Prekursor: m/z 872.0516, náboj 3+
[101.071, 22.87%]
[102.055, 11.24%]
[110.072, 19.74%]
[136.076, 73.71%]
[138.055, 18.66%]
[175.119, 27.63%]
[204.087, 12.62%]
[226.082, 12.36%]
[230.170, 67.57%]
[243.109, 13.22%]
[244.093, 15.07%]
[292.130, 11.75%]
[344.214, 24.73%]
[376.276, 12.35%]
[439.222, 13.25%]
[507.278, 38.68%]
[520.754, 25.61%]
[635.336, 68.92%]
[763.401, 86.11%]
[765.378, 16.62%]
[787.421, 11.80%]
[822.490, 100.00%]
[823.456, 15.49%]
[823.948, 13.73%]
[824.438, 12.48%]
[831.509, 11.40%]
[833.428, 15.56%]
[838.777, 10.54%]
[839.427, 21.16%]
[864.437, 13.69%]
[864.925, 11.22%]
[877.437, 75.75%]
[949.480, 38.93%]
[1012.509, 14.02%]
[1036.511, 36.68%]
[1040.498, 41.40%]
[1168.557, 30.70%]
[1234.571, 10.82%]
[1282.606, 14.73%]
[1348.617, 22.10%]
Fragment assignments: 949.480 (y(7)), 1036.511 (y(8)), 344.214 (b(1)), 507.278 (b(2)), 635.336 (b(3)), 763.401 (b(4)), 877.437 (b(5)), 1040.498 (b(6)), 1168.557 (b(7)), 1282.606 (b(8)), 1234.571 (y(10)-H3PO4), 1348.617 (y(11)-H3PO4), 1012.509 (a(6)), 226.082 (internal NE-H2O), 243.109 (internal QN), 244.093 (internal NE), 292.130 (internal YQ), 101.071 (Imm-Q), 102.055 (Imm-E), 136.076 (Imm-Y), 230.170 (whole tag)
Leading candidate: [TMT6plex]-NYQQNYQNS[Phospho]ESGEK[TMT6plex]NEGS, very likely
Mods: a TMT 6/10/11-plex tag on the N-terminus, phosphorylation on S9 and a TMT 6/10/11-plex tag on K14 | Formula: C99[13C]8H163N28[15N]2O44P | Calculated monoisotopic mass: 2613.1386 Da | Precursor error: -2.2 ppm | Intensity explained: 66% | Bonds covered: 10 of 17 | From protein: Y-box-binding protein 1 (Ybx1, P62960) | Protein's organism: Mus musculus | Precursor neutral mass: 2613.133 Da

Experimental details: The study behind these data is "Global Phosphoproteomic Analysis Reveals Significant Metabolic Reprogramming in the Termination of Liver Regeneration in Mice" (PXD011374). Sample from Mus musculus. Liver lysed in 8 M urea, reduced, alkylated and trypsin-digested. Peptides TMT-labelled and pooled, fractionated by high-pH reverse-phase HPLC into 12 fractions, IMAC phosphopeptide enrichment, then LC-MS/MS on a Q Exactive Plus. Sample details: material: liver; extract: phosphopeptides (IMAC enrichment). Proteolytic enzyme: trypsin. Tandem mass spectra were obtained on Q Exactive Plus by means of HCD fragmentation.